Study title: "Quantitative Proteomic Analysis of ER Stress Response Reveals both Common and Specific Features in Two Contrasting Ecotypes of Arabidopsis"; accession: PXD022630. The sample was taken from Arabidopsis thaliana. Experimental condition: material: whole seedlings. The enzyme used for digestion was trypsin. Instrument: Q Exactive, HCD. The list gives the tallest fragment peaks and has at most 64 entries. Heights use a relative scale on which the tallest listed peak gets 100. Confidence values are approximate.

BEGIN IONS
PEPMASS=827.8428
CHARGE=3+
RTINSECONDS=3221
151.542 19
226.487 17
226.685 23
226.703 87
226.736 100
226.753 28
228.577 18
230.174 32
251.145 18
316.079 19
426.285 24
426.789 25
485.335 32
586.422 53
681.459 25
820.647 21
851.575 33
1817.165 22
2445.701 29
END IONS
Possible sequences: {"(+229.16)-VGVPVLGVVENMSGLSQPLK(+229.16)": 0.60}
Observed mass: 2480.507 Da
Assignments:
586.422  y3
485.335  b3
681.459  b5
851.575  b7
230.174  cleaved tag